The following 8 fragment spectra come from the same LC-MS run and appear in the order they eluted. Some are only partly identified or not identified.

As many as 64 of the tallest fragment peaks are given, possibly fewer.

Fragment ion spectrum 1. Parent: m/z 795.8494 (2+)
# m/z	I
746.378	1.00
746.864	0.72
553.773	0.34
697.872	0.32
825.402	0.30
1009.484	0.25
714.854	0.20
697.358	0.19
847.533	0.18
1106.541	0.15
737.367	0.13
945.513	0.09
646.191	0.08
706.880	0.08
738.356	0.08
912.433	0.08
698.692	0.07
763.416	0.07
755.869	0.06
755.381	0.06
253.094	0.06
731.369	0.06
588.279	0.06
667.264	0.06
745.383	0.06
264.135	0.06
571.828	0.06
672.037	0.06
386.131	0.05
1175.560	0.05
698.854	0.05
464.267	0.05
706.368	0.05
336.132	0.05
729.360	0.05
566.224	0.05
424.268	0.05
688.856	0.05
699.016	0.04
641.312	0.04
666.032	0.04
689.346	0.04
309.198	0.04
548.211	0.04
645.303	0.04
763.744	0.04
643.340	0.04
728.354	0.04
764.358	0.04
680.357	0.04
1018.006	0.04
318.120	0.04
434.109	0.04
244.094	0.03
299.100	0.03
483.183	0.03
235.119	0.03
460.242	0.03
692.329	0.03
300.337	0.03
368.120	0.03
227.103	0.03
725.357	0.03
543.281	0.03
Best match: HDT(+79.97)PDPS(+79.97)PLR(+6.02)GAR(+6.02)
Match confidence: 55%
Close rivals: none in contention
Annotated peaks:
m/z 309.198: y3
m/z 945.513: y8
m/z 253.094: b2
m/z 434.109: b3
m/z 646.191: b5
m/z 847.533: y8-H3PO4
m/z 424.268: y8-H3PO4^2
m/z 336.132: b3-H3PO4
m/z 548.211: b5-H3PO4
m/z 746.864: prec-H3PO4^2

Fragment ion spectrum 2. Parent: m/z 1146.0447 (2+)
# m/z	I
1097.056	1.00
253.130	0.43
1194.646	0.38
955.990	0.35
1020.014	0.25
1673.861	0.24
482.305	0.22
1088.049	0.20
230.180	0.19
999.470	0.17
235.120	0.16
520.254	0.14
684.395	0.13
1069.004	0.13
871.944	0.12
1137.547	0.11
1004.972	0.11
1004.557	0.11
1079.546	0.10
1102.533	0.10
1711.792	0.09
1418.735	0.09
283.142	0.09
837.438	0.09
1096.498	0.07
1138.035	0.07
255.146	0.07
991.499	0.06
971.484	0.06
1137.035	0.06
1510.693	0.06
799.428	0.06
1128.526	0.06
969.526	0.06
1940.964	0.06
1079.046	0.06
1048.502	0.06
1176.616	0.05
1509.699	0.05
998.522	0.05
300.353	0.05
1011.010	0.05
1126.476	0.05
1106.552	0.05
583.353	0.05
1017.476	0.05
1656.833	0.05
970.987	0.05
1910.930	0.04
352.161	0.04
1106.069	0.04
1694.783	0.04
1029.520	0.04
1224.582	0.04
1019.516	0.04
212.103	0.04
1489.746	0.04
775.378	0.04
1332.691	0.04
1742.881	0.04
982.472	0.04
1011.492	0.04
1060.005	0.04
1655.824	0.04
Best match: GPGAPAS(+79.97)PSASHPQGLDTTPK(+4.03)PH
Match confidence: 99%
Close rivals: none in contention
Annotated peaks:
m/z 253.130: y2
m/z 482.305: y4
m/z 583.353: y5
m/z 684.395: y6
m/z 799.428: y7
m/z 969.526: y9
m/z 1194.646: y11
m/z 1418.735: y13
m/z 1489.746: y14
m/z 1673.861: y16
m/z 837.438: y16^2
m/z 1004.972: y19^2
m/z 1069.004: y21^2
m/z 212.103: b3
m/z 283.142: b4
m/z 235.120: y2-H2O
m/z 1176.616: y11-H2O
m/z 1655.824: y16-H2O
m/z 1656.833: y16-NH3
m/z 1742.881: y17-H3PO4
m/z 871.944: y17-H3PO4^2
m/z 955.990: y19-H3PO4^2
m/z 991.499: y20-H3PO4^2
m/z 1020.014: y21-H3PO4^2
m/z 520.254: b7-H3PO4
m/z 775.378: b10-H3PO4
m/z 999.470: b12-H3PO4
m/z 1224.582: b14-H3PO4
m/z 1509.699: b17-H3PO4
m/z 1711.792: b19-H3PO4
m/z 1940.964: b21-H3PO4
m/z 970.987: b21-H3PO4^2
m/z 1019.516: b22-H3PO4^2
m/z 1060.005: b22-NH3^2
m/z 255.146: a4
m/z 1097.056: prec-H3PO4^2
m/z 1137.035: prec-H2O^2
m/z 1137.547: prec-NH3^2
m/z 230.180: internal PK(+4.03)
m/z 971.484: b21-H3PO4^2 iso1
m/z 1510.693: b17-H3PO4 iso1

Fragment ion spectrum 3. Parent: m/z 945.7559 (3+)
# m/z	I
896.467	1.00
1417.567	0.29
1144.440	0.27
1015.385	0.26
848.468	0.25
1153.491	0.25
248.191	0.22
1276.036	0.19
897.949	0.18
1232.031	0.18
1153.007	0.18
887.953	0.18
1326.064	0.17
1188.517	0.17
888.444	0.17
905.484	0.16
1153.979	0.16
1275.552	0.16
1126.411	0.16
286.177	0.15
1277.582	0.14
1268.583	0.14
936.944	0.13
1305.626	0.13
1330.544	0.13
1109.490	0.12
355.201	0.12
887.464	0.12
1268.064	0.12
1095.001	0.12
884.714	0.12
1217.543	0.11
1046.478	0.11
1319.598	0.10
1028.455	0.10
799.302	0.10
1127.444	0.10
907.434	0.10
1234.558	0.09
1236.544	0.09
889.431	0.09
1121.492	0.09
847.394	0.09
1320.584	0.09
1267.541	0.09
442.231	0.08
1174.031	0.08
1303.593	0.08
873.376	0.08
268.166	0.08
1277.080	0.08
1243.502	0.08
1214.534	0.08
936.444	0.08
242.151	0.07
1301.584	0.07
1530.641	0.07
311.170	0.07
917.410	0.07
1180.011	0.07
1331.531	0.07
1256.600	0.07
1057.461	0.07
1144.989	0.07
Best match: LATSSASSQSHTFISSVESEC(+57.02)HSS(+79.97)PK(+4.03)
Match confidence: 80%
Close rivals: LATSSASSQSHTFISSVESEC(+57.02)HS(+79.97)SPK(+4.03), 20%
Annotated peaks for the first candidate:
m/z 248.191: y2
m/z 799.302: y6
m/z 1015.385: y8
m/z 1144.440: y9
m/z 1243.502: y10
m/z 1330.544: y11
m/z 1417.567: y12
m/z 1530.641: y13
m/z 1109.490: y19^2
m/z 1153.007: y20^2
m/z 1188.517: y21^2
m/z 1232.031: y22^2
m/z 1275.552: y23^2
m/z 1326.064: y24^2
m/z 286.177: b3
m/z 1305.626: b13
m/z 917.410: y8-H3PO4
m/z 1126.411: y9-H2O
m/z 1319.598: y12-H3PO4
m/z 1057.461: y18-NH3^2
m/z 1180.011: y21-NH3^2
m/z 1277.080: y24-H3PO4^2
m/z 268.166: b3-H2O
m/z 355.201: b4-H2O
m/z 442.231: b5-H2O
m/z 1277.582: y24-H3PO4^2 iso1

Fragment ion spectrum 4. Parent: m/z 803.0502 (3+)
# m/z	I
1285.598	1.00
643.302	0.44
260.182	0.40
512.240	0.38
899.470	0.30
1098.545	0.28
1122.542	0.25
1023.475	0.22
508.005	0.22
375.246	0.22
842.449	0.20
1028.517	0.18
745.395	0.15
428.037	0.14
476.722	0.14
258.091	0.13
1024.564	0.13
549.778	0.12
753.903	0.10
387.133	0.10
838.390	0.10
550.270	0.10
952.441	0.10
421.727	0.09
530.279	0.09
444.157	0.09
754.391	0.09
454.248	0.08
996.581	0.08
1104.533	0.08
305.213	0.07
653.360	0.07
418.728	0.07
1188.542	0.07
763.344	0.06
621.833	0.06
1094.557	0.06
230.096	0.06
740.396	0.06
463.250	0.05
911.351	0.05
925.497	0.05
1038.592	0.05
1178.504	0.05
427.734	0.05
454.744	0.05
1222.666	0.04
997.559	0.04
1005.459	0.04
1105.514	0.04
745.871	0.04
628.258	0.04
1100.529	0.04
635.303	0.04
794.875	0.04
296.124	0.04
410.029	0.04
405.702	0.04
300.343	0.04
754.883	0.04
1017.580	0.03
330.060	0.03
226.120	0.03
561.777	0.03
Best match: R(+6.02)PGGSS(+79.97)PLNAVPC(+57.02)EGPPGSEPPR(+6.02)
Match confidence: 75%
Close rivals: R(+6.02)PGGS(+79.97)SPLNAVPC(+57.02)EGPPGSEPPR(+6.02), 20%
Annotated peaks for the first candidate:
m/z 375.246: y3
m/z 745.395: y7
m/z 842.449: y8
m/z 421.727: y8^2
m/z 899.470: y9
m/z 1028.517: y10
m/z 1188.542: y11
m/z 1285.598: y12
m/z 643.302: y12^2
m/z 260.182: b2
m/z 628.258: b6
m/z 838.390: b8
m/z 952.441: b9
m/z 476.722: b9^2
m/z 1023.475: b10
m/z 512.240: b10^2
m/z 1122.542: b11
m/z 561.777: b11^2
m/z 530.279: b6-H3PO4
m/z 427.734: b9-H3PO4^2
m/z 925.497: b10-H3PO4
m/z 1005.459: b10-H2O
m/z 463.250: b10-H3PO4^2
m/z 1024.564: b11-H3PO4
m/z 1104.533: b11-H2O
m/z 1105.514: b11-NH3
m/z 230.096: internal PC(+57.02)-CO
m/z 258.091: internal PC(+57.02)
m/z 387.133: internal PC(+57.02)E
m/z 444.157: internal PC(+57.02)EG

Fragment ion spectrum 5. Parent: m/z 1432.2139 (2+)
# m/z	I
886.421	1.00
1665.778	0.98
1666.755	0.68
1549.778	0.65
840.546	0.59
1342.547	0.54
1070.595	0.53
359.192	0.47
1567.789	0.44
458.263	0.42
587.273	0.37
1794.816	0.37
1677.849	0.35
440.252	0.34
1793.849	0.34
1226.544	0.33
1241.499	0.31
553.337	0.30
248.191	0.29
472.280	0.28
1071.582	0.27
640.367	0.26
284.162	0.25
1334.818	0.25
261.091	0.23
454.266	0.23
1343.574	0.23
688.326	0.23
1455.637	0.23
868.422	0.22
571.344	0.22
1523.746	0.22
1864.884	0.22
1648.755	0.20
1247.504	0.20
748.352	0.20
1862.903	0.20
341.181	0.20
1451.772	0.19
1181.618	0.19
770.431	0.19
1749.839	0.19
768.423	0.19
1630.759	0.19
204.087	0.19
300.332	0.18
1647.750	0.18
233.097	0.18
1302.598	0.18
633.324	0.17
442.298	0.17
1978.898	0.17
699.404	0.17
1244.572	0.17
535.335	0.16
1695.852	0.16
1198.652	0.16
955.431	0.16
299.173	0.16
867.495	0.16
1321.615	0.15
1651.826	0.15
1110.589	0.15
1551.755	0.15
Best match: ISTVAVQSVNAGAPLITSTS(+79.97)PTTATS(+79.97)PK(+4.03)
Match confidence: 80%
Close rivals: ISTVAVQSVNAGAPLITSTS(+79.97)PTTAT(+79.97)SPK(+4.03), 10%
Annotated peaks for the first candidate:
m/z 248.191: y2
m/z 587.273: y5
m/z 688.326: y6
m/z 886.421: y8
m/z 1241.499: y11
m/z 1342.547: y12
m/z 1455.637: y13
m/z 1665.778: y15
m/z 1793.849: y17
m/z 1864.884: y18
m/z 1978.898: y19
m/z 472.280: b5
m/z 571.344: b6
m/z 699.404: b7
m/z 1070.595: b11
m/z 1198.652: b13
m/z 868.422: y8-H2O
m/z 955.431: y9-H3PO4
m/z 1244.572: y12-H3PO4
m/z 1567.789: y15-H3PO4
m/z 1647.750: y15-H2O
m/z 1648.755: y15-NH3
m/z 1695.852: y17-H3PO4
m/z 284.162: b3-H2O
m/z 454.266: b5-H2O
m/z 553.337: b6-H2O
m/z 768.423: b8-H2O
m/z 867.495: b9-H2O
m/z 1110.589: b12-NH3
m/z 1181.618: b13-NH3
m/z 299.173: internal AVQ
m/z 359.192: internal STVA

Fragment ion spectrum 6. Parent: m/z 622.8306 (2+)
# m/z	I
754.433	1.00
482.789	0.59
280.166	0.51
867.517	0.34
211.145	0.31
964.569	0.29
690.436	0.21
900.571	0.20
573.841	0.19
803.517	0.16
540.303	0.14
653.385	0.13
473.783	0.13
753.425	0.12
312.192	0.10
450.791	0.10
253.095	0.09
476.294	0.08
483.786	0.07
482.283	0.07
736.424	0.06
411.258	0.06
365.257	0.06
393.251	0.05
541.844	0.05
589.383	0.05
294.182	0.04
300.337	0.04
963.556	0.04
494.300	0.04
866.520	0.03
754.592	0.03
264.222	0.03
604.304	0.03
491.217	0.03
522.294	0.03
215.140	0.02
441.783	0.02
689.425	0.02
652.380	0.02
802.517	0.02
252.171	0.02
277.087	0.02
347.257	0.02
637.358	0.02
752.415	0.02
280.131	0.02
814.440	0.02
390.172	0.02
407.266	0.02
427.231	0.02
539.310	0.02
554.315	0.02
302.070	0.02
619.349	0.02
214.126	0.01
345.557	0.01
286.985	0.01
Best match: S(+79.97)LPITIEM(+15.99)LK(+4.03)
Match confidence: 99%
Close rivals: none in contention
Annotated peaks:
m/z 264.222: y2
m/z 411.258: y3
m/z 540.303: y4
m/z 653.385: y5
m/z 754.433: y6
m/z 867.517: y7
m/z 964.569: y8
m/z 482.789: y8^2
m/z 347.257: y3-CH4SO
m/z 522.294: y4-H2O
m/z 589.383: y5-CH4SO
m/z 690.436: y6-CH4SO
m/z 803.517: y7-CH4SO
m/z 900.571: y8-CH4SO
m/z 450.791: y8-CH4SO^2
m/z 473.783: y8-H2O^2
m/z 280.166: b3-H3PO4
m/z 393.251: b4-H3PO4
m/z 494.300: b5-H3PO4
m/z 736.424: b7-H3PO4
m/z 253.095: a2
m/z 573.841: prec-H3PO4^2
m/z 211.145: internal LP
m/z 215.140: internal IT
m/z 277.087: internal EM(+15.99)
m/z 294.182: internal PIT-H2O
m/z 312.192: internal PIT
m/z 390.172: internal IEM(+15.99)
m/z 491.217: internal TIEM(+15.99)

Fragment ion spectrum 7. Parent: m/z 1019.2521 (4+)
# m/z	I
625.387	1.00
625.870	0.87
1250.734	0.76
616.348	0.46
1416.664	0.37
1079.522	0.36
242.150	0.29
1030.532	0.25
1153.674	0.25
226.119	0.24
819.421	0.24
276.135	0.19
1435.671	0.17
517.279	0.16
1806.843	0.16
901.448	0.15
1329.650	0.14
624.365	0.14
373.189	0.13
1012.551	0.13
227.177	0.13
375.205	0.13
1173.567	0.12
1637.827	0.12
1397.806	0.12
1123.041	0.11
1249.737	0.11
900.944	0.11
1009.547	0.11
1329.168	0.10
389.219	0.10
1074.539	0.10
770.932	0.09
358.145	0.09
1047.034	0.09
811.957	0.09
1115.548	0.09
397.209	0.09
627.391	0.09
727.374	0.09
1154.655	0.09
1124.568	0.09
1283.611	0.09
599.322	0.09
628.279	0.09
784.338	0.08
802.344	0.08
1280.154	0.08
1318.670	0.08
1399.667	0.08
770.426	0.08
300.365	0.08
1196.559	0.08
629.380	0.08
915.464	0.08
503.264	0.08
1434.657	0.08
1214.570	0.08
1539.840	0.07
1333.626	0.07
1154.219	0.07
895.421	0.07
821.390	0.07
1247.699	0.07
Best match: LQFQVPEGLC(+57.02)ASSPTLTSPMEYPSPVNS(+79.97)LHTPPLHR(+6.02)
Match confidence: 45%
Close rivals: LQFQVPEGLC(+57.02)ASSPTLTSPMEYPSPVNSLHT(+79.97)PPLHR(+6.02), 35%; LQFQVPEGLC(+57.02)ASSPTLTSPMEYPS(+79.97)PVNSLHTPPLHR(+6.02), 10%
Annotated peaks for the first candidate:
m/z 625.387: y5
m/z 727.374: y12^2
m/z 1637.827: y14
m/z 819.421: y14^2
m/z 900.944: y15^2
m/z 1079.522: y18^2
m/z 1123.041: y19^2
m/z 1173.567: y20^2
m/z 1329.168: y23^2
m/z 242.150: b2
m/z 389.219: b3
m/z 517.279: b4
m/z 616.348: b5
m/z 1012.551: b9
m/z 1539.840: y14-H3PO4
m/z 770.426: y14-H3PO4^2
m/z 1030.532: y18-H3PO4^2
m/z 1124.568: y20-H3PO4^2
m/z 1280.154: y23-H3PO4^2
m/z 599.322: b5-NH3
m/z 1399.667: b13-H2O
m/z 358.145: internal PME
m/z 375.205: internal FQV
m/z 397.209: internal PEGL
m/z 503.264: internal QFQV
m/z 628.279: internal PEGLC(+57.02)A
m/z 770.932: y14-H3PO4^2 iso1
m/z 901.448: y15^2 iso1

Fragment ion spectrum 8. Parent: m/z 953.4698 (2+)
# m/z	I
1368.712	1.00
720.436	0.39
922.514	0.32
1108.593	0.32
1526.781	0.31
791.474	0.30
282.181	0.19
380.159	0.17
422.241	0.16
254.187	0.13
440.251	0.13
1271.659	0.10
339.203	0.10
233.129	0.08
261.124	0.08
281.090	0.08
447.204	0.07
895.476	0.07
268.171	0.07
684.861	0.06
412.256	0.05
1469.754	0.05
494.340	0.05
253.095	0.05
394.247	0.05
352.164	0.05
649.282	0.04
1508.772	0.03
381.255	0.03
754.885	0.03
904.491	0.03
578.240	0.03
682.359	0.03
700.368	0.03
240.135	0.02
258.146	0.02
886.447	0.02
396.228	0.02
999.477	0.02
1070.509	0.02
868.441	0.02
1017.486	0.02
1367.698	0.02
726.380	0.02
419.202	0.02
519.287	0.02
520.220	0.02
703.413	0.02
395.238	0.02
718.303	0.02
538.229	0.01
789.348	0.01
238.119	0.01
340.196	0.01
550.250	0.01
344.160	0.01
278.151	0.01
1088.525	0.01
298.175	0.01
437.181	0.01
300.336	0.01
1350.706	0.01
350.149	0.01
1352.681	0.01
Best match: S(+79.97)LVGTPYWMAPELISR(+6.02)
Match confidence: 99%
Close rivals: none in contention
Annotated peaks:
m/z 268.171: y2
m/z 381.255: y3
m/z 494.340: y4
m/z 720.436: y6
m/z 791.474: y7
m/z 922.514: y8
m/z 1108.593: y9
m/z 1271.659: y10
m/z 1368.712: y11
m/z 684.861: y11^2
m/z 1469.754: y12
m/z 1526.781: y13
m/z 281.090: b2
m/z 380.159: b3
m/z 437.181: b4
m/z 538.229: b5
m/z 703.413: y6-NH3
m/z 1350.706: y11-H2O
m/z 726.380: y12-H2O^2
m/z 1508.772: y13-H2O
m/z 754.885: y13-H2O^2
m/z 282.181: b3-H3PO4
m/z 339.203: b4-H3PO4
m/z 440.251: b5-H3PO4
m/z 520.220: b5-H2O
m/z 700.368: b7-H3PO4
m/z 886.447: b8-H3PO4
m/z 1017.486: b9-H3PO4
m/z 1088.525: b10-H3PO4
m/z 253.095: a2
m/z 352.164: a3
m/z 233.129: internal PY-CO
m/z 240.135: internal VGT-H2O
m/z 258.146: internal VGT
m/z 261.124: internal PY
m/z 350.149: internal YW
m/z 447.204: internal PYW
m/z 578.240: internal PYWM
m/z 649.282: internal PYWMA

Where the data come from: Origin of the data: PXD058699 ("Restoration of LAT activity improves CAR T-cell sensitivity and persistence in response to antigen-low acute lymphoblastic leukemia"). The sample was taken from Homo sapiens. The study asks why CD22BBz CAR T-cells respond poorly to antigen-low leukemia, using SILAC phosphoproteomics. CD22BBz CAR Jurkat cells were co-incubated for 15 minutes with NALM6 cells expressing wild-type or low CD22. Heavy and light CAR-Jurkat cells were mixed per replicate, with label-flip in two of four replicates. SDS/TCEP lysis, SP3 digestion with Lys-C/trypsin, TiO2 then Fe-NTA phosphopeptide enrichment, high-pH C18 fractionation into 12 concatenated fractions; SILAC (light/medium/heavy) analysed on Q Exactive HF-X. Experimental condition: strain: Jurkat (CD22BBz CAR clone) co-incubated with NALM6; material: cells; time: 15 min co-incubation; extract: phosphopeptides (TiO2 and Fe-NTA enrichment); fraction: high pH fraction 11. For digestion, trypsin was used. Fragmentation by HCD; spectra measured on Q Exactive HF-X.